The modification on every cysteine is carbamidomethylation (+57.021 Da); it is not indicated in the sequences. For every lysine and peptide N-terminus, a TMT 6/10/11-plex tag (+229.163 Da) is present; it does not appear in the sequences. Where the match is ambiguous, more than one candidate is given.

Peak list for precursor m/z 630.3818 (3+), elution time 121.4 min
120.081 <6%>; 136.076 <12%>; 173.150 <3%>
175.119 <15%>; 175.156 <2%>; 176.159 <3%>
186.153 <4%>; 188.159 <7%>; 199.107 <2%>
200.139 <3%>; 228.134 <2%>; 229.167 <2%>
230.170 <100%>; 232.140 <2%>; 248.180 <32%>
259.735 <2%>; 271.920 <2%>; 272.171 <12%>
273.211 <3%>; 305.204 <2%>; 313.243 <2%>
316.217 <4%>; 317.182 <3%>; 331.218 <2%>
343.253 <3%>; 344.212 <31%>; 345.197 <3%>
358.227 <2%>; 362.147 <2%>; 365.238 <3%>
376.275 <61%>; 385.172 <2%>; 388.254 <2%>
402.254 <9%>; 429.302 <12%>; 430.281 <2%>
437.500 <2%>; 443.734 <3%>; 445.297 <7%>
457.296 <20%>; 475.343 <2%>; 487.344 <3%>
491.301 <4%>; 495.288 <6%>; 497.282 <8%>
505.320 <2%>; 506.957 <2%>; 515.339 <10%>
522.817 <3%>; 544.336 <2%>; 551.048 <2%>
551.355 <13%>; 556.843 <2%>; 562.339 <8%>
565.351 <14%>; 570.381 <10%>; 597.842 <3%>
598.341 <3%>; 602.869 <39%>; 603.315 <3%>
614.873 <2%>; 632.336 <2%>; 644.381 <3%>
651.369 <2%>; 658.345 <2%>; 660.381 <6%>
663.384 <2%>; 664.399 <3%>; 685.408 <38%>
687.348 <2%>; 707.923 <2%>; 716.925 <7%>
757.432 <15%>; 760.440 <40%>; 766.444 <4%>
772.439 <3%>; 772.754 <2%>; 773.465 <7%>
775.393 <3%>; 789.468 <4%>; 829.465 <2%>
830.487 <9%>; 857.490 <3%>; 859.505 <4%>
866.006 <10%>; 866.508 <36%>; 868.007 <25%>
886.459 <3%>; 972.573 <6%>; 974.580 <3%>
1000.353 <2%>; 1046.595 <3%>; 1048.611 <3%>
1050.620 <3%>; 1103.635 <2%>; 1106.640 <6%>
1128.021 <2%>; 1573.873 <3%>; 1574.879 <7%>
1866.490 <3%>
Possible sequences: {"NILDSKPTAN(deam)K": 0.99}
Mods: deamidation on N10
Theoretical neutral mass: 1888.1238 Da
Cleavages seen: 10 of 10
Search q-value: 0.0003
From protein: Coronin-1C (CORO1C, Q9ULV4)
Observed mass: 1888.124 Da
Annotation: cleaved tag at 230.170 | y1+ at 376.275 | y5+ at 760.440 | y7++ at 602.869 | b4+ at 685.408 | b1+ at 344.212 | b2+ at 457.296 | b10++ at 757.432 | b6++ at 565.351 | a2+ at 429.302 | b3+ at 570.381 | y3+ at 562.339 | internal-SK at 445.297 | y9++ at 716.925 | y10++ at 773.465 | y8++ at 660.381 | y2+ at 491.301 | a1+ at 316.217 | b5+ at 772.439 | b8++ at 664.399 | b6-NH3++ at 556.843 | y4+ at 663.384 | internal-PTAN(deam) at 385.172 | y9-H2O++ at 707.923 | internal-PT at 199.107

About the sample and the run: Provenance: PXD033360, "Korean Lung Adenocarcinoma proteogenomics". Taxon: Homo sapiens. Recorded for this sample: material: lung tissue; clinical group: never-smoker lung adenocarcinoma without EGFR or ALK alteration; extract: tryptic peptides, high-pH reversed-phase fraction, global proteome; fraction: 11. Cleaved with trypsin. The fragmentation method was HCD, and the measurements were made on Q Exactive.